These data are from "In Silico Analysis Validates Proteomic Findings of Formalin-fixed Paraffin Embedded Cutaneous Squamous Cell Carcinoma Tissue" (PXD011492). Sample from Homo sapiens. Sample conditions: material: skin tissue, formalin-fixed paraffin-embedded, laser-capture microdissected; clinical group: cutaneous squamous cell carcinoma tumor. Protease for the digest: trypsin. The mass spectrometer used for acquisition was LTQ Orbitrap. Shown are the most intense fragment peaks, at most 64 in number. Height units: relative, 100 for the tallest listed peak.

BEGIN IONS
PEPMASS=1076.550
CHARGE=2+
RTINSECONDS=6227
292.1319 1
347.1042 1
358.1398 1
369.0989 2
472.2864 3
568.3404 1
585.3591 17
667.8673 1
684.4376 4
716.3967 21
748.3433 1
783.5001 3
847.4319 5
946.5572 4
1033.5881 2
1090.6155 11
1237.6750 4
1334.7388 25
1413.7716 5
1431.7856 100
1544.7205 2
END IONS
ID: LSYQNDPPFGSYVVPITVR
How sure: fairly high
Calculated monoisotopic mass: 2151.1001 Da; Cleavages seen: 9 of 18; Source protein: Desmocollin-2 (DSC2, Q02487); Protein positions: 635-653; Taxon: Homo sapiens; Precursor neutral mass: 2151.085 Da
Explained peaks: y5-NH3 568.3404, y5 585.3591, y12(2+) 667.8673, y6 684.4376, y13(2+) 716.3967, y7 783.5001, y8 946.5572, y9 1033.5881, y10 1090.6155, y11 1237.6750, y12 1334.7388, y13-H2O 1413.7716, y13 1431.7856